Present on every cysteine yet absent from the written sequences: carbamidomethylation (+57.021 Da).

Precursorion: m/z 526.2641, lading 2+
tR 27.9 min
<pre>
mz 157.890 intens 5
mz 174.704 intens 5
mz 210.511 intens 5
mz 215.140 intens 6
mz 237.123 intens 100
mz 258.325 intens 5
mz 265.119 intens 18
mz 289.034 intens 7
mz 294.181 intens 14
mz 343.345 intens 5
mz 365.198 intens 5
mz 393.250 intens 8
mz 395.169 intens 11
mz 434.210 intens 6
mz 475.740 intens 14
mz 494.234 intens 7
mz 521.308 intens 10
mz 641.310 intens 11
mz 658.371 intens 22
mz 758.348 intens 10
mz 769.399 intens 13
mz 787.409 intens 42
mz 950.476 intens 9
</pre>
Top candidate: TYEHQVFK (confidence 99%)
Mods: none; Formula: C49H70N12O14; Theoretical neutral mass: 1050.5134 Da; Share of listed intensity explained: 82%; Bond coverage: 6 of 7; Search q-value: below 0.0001; From protein: Tyrosine--tRNA ligase (tyrS, O67632); Location: 102-109; Order taken from the database: F7-K8
Matched peaks: 237.123: a2; 787.409: y6; 658.371: y5; 265.119: b2; 294.181: y2; 475.740: y7++; 769.399: y6-H2O; 395.169: internal EHQ; 758.348: b6; 521.308: y4; 950.476: y7; 393.250: y3; 494.234: internal EHQV

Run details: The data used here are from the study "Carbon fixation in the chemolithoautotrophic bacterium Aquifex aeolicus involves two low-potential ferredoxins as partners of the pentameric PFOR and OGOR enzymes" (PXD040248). The specimen is from Aquifex aeolicus. The proteins had been digested by trypsin. The mass spectrometer used was Q Exactive, with HCD as the fragmentation method.